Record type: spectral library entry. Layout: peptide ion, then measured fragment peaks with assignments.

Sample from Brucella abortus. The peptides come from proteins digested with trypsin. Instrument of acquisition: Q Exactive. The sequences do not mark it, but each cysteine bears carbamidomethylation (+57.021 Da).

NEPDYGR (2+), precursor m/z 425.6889
m=607.284 i=1.000 [y5+]
m=395.205 i=0.841 [y3+]
m=510.230 i=0.404 [y4+]
m=216.099 i=0.397 [a2+]
m=304.147 i=0.365 [y5++]
m=175.120 i=0.298 [y1+]
m=199.071 i=0.226
m=129.094 i=0.208
m=226.083 i=0.192 [b2-H2O+]
m=171.077 i=0.167
m=201.124 i=0.160
m=136.066 i=0.156
m=211.474 i=0.146
m=244.093 i=0.141 [b2+]
m=232.141 i=0.130 [y2+]
m=213.087 i=0.124 [int PD]
m=181.061 i=0.110
m=185.056 i=0.104
m=217.082 i=0.057
m=394.674 i=0.056
m=157.062 i=0.055
m=385.669 i=0.055
m=248.161 i=0.053
m=369.189 i=0.052
m=416.300 i=0.050
m=145.097 i=0.048
m=147.113 i=0.047
m=187.145 i=0.046
m=203.121 i=0.045
m=279.100 i=0.045 [int DY]
m=130.087 i=0.044
m=290.146 i=0.043
m=633.326 i=0.043
m=288.204 i=0.042
m=372.709 i=0.042
m=419.187 i=0.039
m=416.689 i=0.038
m=564.276 i=0.037
m=198.088 i=0.036
m=258.649 i=0.036
m=407.681 i=0.034
m=197.129 i=0.033
m=251.101 i=0.033
m=189.087 i=0.032
Confidence: 0.99

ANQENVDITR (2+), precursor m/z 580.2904
m=717.390 i=1.000 [y6+]
m=846.425 i=0.927 [y7+]
m=504.279 i=0.897 [y4+]
m=389.253 i=0.476 [y3+]
m=974.487 i=0.469 [y8+]
m=478.744 i=0.440 [y8-H2O++]
m=603.347 i=0.438 [y5+]
m=957.472 i=0.379 [y8-NH3+]
m=936.555 i=0.353
m=225.099 i=0.337
m=276.167 i=0.330 [y2+]
m=186.091 i=0.318
m=847.438 i=0.306
m=175.119 i=0.243 [y1+]
m=141.066 i=0.237
m=169.062 i=0.197 [b2-NH3+]
m=828.427 i=0.186 [y7-H2O+]
m=297.120 i=0.181 [b3-NH3+]
m=1099.500 i=0.177
m=1082.478 i=0.150
m=355.126 i=0.142
m=226.092 i=0.128
m=314.146 i=0.119 [b3+]
m=258.109 i=0.116 [int QE]
m=259.140 i=0.104 [y2-NH3+]
m=212.902 i=0.102
m=203.115 i=0.100
m=372.153 i=0.100 [int NQE]
m=702.446 i=0.096
m=208.072 i=0.054
m=243.110 i=0.054 [int NQ]
m=956.480 i=0.052 [y8-H2O+]
m=514.265 i=0.052
m=487.256 i=0.052 [y4-NH3+]
m=241.082 i=0.051
m=235.120 i=0.050
m=381.140 i=0.049
m=197.103 i=0.048
m=240.098 i=0.047 [int QE-H2O]
m=829.413 i=0.046 [y7-NH3+]
m=527.750 i=0.046
m=700.365 i=0.045 [y6-NH3+]
m=158.093 i=0.044 [a2+]
m=129.103 i=0.044
m=301.141 i=0.044
m=613.334 i=0.039
m=132.077 i=0.037
m=518.735 i=0.037
m=468.780 i=0.036
m=728.357 i=0.035
m=443.187 i=0.033 [b4+]
m=576.310 i=0.033
m=790.456 i=0.033
m=589.351 i=0.033
m=409.129 i=0.033
m=230.114 i=0.028 [int QE-CO]
m=136.063 i=0.027
Confidence: 0.99

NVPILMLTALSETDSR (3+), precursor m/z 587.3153
m=186.125 i=1.000 [a2+]
m=694.305 i=0.665 [y6+]
m=262.153 i=0.485 [y2+]
m=807.388 i=0.361 [y7+]
m=979.470 i=0.331 [y9+]
m=324.228 i=0.325 [int PIL]
m=169.098 i=0.164
m=183.149 i=0.163 [int PI-CO]
m=211.143 i=0.158 [int PI]
m=1223.590 i=0.132 [y11+]
m=455.267 i=0.110 [int PILM]
m=214.120 i=0.104 [b2+]
m=878.407 i=0.102
m=739.497 i=0.098
m=478.227 i=0.097 [y4+]
m=141.103 i=0.093
m=246.723 i=0.090
Confidence: 0.99

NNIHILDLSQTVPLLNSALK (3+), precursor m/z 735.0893
m=855.531 i=1.000 [y8+]
m=820.432 i=0.210 [b7+]
m=933.516 i=0.196 [b8+]
m=428.269 i=0.152 [y8++]
m=592.324 i=0.141 [b5+]
m=299.135 i=0.135
m=616.326 i=0.123 [b11-H2O++]
m=645.396 i=0.118 [y6+]
m=1231.642 i=0.115 [b11-H2O+]
m=212.104 i=0.114
m=1020.549 i=0.114 [b9+]
m=479.237 i=0.108 [b4+]
m=1002.540 i=0.105 [b9-H2O+]
m=705.407 i=0.096 [b6+]
m=532.310 i=0.084 [y5+]
m=183.145 i=0.081
m=211.145 i=0.077 [int PL]
m=229.101 i=0.071
m=758.479 i=0.061 [y7+]
m=954.604 i=0.057 [y9+]
m=596.341 i=0.052 [int PLLNSA]
m=282.108 i=0.046
m=607.817 i=0.043
m=216.098 i=0.041 [int SQ]
m=418.266 i=0.041 [y4+]
m=195.076 i=0.041
m=1055.647 i=0.041 [y10+]
m=625.331 i=0.038 [b11++]
m=838.516 i=0.036
m=692.404 i=0.035
m=578.327 i=0.034
m=438.275 i=0.033 [int PLLN]
m=709.424 i=0.032
m=890.466 i=0.030
m=324.229 i=0.030 [int PLL]
m=453.264 i=0.029
m=501.774 i=0.029 [b9-H2O++]
m=837.521 i=0.028 [y8-H2O+]
m=579.319 i=0.028
m=1148.612 i=0.028 [b10+]
m=510.779 i=0.028 [b9++]
m=342.178 i=0.027 [b3+]
m=905.519 i=0.026 [a8+]
m=651.862 i=0.025
m=564.327 i=0.025 [a5+]
m=916.494 i=0.025 [b8-NH3+]
m=803.410 i=0.025 [b7-NH3+]
m=467.263 i=0.023 [b8++]
m=480.246 i=0.023
m=1249.655 i=0.023 [b11+]
m=410.721 i=0.023 [b7++]
m=194.094 i=0.022
m=565.802 i=0.021 [b10-H2O++]
m=173.130 i=0.021
m=273.121 i=0.021 [int NSA]
m=201.124 i=0.020 [y4-NH3++]
m=525.302 i=0.020 [int PLLNS]
m=147.113 i=0.019 [y1+]
m=1130.596 i=0.018 [b10-H2O+]
m=527.252 i=0.017
m=184.110 i=0.017
m=213.097 i=0.011
m=510.290 i=0.011
m=681.427 i=0.011
Confidence: 0.99